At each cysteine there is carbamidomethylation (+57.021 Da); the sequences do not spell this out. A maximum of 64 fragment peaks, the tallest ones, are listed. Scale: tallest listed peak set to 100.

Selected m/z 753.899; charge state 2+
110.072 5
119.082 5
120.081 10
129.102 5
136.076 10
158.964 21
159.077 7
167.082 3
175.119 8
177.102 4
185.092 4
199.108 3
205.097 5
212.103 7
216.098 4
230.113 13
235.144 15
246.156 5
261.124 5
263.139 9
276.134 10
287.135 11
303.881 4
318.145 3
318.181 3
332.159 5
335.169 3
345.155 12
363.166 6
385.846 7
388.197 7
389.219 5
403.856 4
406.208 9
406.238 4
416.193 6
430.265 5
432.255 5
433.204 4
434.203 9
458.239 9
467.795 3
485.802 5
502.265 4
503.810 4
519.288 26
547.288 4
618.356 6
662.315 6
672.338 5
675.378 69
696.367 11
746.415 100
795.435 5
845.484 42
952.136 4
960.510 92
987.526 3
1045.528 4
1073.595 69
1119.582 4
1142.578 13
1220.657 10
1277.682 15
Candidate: ASAGFLDVAGVSSVAR
Reliability: 99%
Also possible: none
Modified residues: none
Elemental formula: C65H107N19O22
Calculated mass: 1505.7838 Da
Explained intensity: 73%
Cleavages seen: 13 of 15
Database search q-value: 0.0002
Protein match: Putative Micrococcal nuclease (NVIE_012280, A0A060HPJ7)
Location: 121-136
Organism: Nitrososphaera viennensis
Fragment ions:
120.081 imm(F)
159.077 b2
175.119 y1
177.102 internal GF-CO
205.097 internal GF
212.103 b3-H2O
216.098 internal SAG
230.113 b3
246.156 y2
276.134 internal AGF
287.135 b4
318.181 internal GFL
363.166 internal SAGF
389.219 internal AGFL
406.208 a5
416.193 b5-H2O
432.255 y4
434.203 b5
502.265 y5-NH3
519.288 y5
547.288 b6
618.356 y6
662.315 b7
675.378 y7
746.415 y8
845.484 y9
960.510 y10
1073.595 y11
1220.657 y12
1277.682 y13

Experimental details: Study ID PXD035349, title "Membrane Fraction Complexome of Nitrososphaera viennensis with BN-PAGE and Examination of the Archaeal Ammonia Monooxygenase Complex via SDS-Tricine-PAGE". The sample material stems from Nitrososphaera viennensis EN76. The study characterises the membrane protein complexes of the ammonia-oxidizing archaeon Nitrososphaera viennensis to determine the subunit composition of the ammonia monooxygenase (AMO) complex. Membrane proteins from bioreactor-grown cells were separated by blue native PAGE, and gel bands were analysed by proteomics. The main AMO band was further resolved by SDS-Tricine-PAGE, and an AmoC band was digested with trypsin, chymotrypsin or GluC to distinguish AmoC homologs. Recorded for this sample: strain: EN76; material: membrane fraction; medium: freshwater medium with ammonium chloride and pyruvate; setting: continuous bioreactor culture; extract: n-dodecyl-beta-D-maltoside solubilised membrane proteins, gel bands. Protein digestion was performed with trypsin. For these measurements the instrument was Q Exactive HF. Fragments with a clear isotope pattern were recalculated as singly charged ions.